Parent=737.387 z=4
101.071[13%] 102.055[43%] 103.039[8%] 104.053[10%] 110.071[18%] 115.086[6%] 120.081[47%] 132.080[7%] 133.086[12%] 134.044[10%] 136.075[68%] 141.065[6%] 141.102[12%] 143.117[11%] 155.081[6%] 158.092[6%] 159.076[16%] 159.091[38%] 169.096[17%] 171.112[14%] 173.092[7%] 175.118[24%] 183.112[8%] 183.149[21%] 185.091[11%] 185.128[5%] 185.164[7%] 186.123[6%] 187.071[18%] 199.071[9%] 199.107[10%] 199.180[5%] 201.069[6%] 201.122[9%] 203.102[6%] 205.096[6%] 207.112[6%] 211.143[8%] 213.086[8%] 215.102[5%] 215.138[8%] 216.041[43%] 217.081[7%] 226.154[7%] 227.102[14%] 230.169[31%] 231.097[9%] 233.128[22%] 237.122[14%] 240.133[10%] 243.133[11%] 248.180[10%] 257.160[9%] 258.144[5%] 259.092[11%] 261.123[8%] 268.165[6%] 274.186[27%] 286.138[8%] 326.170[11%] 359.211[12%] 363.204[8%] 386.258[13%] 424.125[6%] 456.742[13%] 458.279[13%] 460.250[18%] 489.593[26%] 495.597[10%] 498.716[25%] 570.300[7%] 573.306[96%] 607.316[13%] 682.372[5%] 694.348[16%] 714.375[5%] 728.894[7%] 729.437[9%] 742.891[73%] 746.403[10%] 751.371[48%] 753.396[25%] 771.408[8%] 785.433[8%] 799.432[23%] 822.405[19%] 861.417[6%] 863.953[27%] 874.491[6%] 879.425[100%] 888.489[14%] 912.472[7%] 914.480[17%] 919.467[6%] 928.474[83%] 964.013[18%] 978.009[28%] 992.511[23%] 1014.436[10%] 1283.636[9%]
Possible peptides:
  [+229.1629]-EVDPTY[+79.9663]IK[+229.1629]IEEVIGAGSFGEVR, 99%
Share of listed intensity explained: 66%; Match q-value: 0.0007; Precursor neutral mass: 2945.519 Da; Order not fixed by the main ion series: P4-T5, I7-K8, G19-E20
Interpreted peaks: {"immonium E": 102.055, "immonium F": 120.081, "immonium Y": 136.075, "IG-28 internal": 143.117, "y1-17": 158.092, "GE-28 internal": 159.076, "IG internal": 171.112, "y1": 175.118, "DP-28 internal": 185.091, "GE internal": 187.071, "PT internal": 199.107, "FG internal": 205.096, "DP internal": 213.086, "VD internal": 215.102, "IE-28 internal": 215.138, "immonium Y(ph)": 216.041, "tag ion": 230.169, "EE-28 internal": 231.097, "IE internal": 243.133, "y2-17": 257.160, "EE internal": 259.092, "y2": 274.186, "GEV internal": 286.138, "b1": 359.211, "b2": 458.279, "y4": 460.250, "b3": 573.306, "y5": 607.316, "y6": 694.348, "Y[+79.9663]IK[+229.1629] internal": 714.375, "K[+229.1629]IEE internal": 729.437, "b8^2": 742.891, "y7": 751.371, "b5-18": 753.396, "b5": 771.408, "b9^2": 799.432, "y8": 822.405, "y9-18": 861.417, "b10^2": 863.953, "y9": 879.425, "PTY[+79.9663]IK[+229.1629] internal": 912.472, "b11-18^2": 919.467, "b11^2": 928.474, "b12^2": 978.009, "y10": 992.511, "b6": 1014.436}

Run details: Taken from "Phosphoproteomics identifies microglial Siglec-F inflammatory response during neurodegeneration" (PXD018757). The origin of the sample is Mus musculus. Recorded for this sample: method: TMT labelled, phosphopeptide enrichment, LC-MS/MS; extract: phosphotyrosine enrichment. The peptides result from digestion with trypsin. Fragmented using HCD.